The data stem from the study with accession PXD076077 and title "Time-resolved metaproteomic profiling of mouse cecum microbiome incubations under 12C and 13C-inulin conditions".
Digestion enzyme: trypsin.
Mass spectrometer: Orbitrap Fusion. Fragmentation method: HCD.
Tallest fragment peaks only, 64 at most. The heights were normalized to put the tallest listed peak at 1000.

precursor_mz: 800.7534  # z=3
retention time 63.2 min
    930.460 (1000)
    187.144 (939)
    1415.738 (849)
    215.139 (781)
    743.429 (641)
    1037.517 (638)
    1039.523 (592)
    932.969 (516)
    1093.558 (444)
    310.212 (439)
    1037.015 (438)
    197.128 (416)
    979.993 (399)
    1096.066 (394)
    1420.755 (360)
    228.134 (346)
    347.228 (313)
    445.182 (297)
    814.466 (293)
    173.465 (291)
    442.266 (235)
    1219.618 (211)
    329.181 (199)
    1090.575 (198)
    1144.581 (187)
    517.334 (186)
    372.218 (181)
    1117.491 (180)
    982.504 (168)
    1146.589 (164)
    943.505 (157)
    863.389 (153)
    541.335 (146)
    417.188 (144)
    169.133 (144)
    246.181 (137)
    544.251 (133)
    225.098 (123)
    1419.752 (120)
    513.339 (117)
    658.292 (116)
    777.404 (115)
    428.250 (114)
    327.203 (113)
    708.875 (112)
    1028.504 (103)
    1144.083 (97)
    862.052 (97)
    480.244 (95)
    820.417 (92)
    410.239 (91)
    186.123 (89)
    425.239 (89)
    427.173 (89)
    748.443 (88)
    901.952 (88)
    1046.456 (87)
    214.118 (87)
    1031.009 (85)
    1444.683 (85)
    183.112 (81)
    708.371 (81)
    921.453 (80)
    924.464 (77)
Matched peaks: {"internal NV-CO": 186.123, "a2": 187.144, "b2-H2O": 197.128, "internal NV": 214.118, "b2": 215.139, "internal SH": 225.098, "internal LN": 228.134, "y2": 246.181, "b3-H2O": 310.212, "internal LNV": 327.203, "internal TLN": 329.181, "y3": 347.228, "y7++": 372.218, "b4-NH3": 425.239, "internal TLNV": 428.250, "b4": 442.266, "internal GYSH": 445.182, "a5": 513.339, "y5": 517.334, "b5": 541.335, "y13++": 708.371, "y13++ isotope": 708.875, "y7": 743.429, "y8": 814.466, "y15++": 820.417, "y16++": 901.952, "y17-H2O++": 921.453, "y17++": 930.460, "y9": 943.505, "y18++": 979.993, "y19-NH3++": 1028.504, "y19++": 1037.015, "y19++ isotope": 1037.517, "y10": 1090.575, "y20++": 1093.558, "y21++": 1144.083, "y21++ isotope": 1144.581, "y11": 1219.618, "y13": 1415.738}
What it could be:
- LTLNVGYSHPVEFEAPEGITVK [0.99]
Molecular formula: C110H170N26O34 | Error: +0.5 ppm | Matched intensity: 72% | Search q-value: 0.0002 | Measured neutral mass: 2399.238 Da